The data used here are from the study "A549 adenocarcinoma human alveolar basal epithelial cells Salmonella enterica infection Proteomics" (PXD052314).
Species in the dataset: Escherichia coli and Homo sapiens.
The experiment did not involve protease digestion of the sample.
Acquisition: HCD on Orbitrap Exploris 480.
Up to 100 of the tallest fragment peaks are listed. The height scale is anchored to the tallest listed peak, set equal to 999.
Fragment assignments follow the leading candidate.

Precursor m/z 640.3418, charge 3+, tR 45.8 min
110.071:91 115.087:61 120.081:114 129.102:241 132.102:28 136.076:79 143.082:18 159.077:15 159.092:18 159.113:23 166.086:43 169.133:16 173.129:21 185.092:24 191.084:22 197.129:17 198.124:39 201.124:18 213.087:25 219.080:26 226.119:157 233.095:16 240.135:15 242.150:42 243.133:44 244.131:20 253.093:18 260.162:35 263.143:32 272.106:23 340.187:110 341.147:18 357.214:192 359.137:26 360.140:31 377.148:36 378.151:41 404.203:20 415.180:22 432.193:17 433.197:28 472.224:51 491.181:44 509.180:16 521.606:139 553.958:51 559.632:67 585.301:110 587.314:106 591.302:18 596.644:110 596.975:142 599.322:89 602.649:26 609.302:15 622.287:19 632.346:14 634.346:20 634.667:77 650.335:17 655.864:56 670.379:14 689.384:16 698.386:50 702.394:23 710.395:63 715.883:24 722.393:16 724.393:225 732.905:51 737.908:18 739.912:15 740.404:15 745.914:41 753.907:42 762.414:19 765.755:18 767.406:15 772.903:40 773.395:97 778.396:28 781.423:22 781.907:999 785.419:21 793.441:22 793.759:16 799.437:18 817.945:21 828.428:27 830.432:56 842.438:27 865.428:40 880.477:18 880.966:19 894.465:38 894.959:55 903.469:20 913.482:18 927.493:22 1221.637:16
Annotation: imm H 110.071, y1 132.102, internal-LS-CO 173.129, internal-DP-CO 185.092, internal-PQ-CO 198.124, internal-LS 201.124, internal-DP 213.087, internal-PQ 226.119, y2-H2O 242.150, y2-NH3 243.133, internal-HD 253.093, y2 260.162, y3-NH3 340.187, internal-DPQ 341.147, y3 357.214, b5 585.301, b11^2 599.322, y5 609.302, p-H2O^3 634.346, p-NH3^3 634.667, b12^2 655.864, b6 698.386, b13-NH3^2 715.883, y6 722.393, b13^2 724.393, b7-H2O 767.406, b14-H2O^2 772.903, b14-NH3^2 773.395, b14^2 781.907, b7 785.419, b15^2 830.432, b8 842.438, b16^2 894.465, b16^2+i 894.959, b9 913.482, y11 1221.637
Peptide: RGEEILSGAQRIHDPQL
Match confidence: 99%
Also possible: -
Modifications: none | Theoretical neutral mass: 1918.0021 Da | Intensity explained: 54% | Backbone bonds with an ion: 11 of 16 | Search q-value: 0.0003 | Measured neutral mass: 1918.004 Da